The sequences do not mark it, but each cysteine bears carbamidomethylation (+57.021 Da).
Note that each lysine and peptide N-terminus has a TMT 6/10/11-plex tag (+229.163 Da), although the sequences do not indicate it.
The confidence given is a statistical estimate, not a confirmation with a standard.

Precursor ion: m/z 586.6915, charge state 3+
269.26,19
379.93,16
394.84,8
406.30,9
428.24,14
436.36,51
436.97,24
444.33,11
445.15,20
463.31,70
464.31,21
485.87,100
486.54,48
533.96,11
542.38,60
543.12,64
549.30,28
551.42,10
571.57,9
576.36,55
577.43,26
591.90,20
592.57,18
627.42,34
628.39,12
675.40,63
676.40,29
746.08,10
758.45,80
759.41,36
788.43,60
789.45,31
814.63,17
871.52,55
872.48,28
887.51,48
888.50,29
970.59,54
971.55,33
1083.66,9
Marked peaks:
mz,ion
269.26,y2
406.30,y3
463.31,y4
576.36,y5
675.40,y6
788.43,y7
394.84,y7++
887.51,y8
444.33,y8++
627.42,b4
758.45,b5
379.93,b5++
871.52,b6
970.59,b7
485.87,b7++
1083.66,b8
542.38,b8++
591.90,b9++
543.12,b13+++
445.15,y4-H2O
464.31,y4 M+1
577.43,y5 M+1
628.39,b4 M+1
676.40,y6 M+1
759.41,b5 M+1
789.45,y7 M+1
872.48,b6 M+1
888.50,y8 M+1
971.55,b7 M+1
Possible peptides:
1. LLGNMIVIVLGHHL, very high
Mods: only the fixed ones
Molecular formula: C79[13C]4H141N20[15N]O18S
Monoisotopic mass: 1757.0589 Da
Precursor mass error: -3.5 ppm
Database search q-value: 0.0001
Order not fixed by the main ion series: L1-N4

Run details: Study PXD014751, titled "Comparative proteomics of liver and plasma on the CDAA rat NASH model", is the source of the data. Sampled organism(s): Rattus norvegicus. Recorded for this sample: strain: Han Wistar (RjHan:WI); time: 12 weeks on diet; diet: CDAA and CSAA animals mixed in one TMT plex. The protein sample was treated with trypsin for digestion. The fragmentation method was CID, and the measurements were made on Orbitrap Fusion Lumos. Fragments were measured at unit resolution, so match them within 0.5 m/z.